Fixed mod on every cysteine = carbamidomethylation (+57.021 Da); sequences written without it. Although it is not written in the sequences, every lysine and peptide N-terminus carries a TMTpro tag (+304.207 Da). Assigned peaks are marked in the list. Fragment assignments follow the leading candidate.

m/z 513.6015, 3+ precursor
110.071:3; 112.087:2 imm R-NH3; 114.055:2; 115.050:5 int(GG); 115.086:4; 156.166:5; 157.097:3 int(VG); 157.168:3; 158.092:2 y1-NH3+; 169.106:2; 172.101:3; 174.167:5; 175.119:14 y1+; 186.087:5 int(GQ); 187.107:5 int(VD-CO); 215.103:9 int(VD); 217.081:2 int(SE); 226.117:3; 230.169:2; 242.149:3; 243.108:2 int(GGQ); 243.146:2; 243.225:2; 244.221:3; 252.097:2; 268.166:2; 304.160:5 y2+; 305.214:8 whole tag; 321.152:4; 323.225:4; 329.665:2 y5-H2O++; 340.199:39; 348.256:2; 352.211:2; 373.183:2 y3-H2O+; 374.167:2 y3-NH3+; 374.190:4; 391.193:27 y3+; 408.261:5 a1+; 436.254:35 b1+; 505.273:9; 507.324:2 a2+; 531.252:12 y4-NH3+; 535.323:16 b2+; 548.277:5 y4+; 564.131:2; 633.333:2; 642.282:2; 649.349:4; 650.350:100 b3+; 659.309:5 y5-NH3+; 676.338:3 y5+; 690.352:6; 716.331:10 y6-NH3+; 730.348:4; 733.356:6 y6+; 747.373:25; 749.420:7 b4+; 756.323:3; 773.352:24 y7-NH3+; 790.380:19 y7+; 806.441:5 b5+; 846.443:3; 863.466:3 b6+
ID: MVDVGGQR(+0.98)SER [fairly confident, 90%]
Chemical formula: C56[13C]7H108N18[15N]2O22S
Mass error: -1.1 ppm
Intensity explained: 68%
Cleavages seen: 10 of 10
Neutral mass: 1537.783 Da

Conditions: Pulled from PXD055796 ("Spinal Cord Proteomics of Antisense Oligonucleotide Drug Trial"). Organism of origin: Homo sapiens. Peptides were generated by digestion with trypsin. MS instrument: Orbitrap Astral | fragmentation: HCD.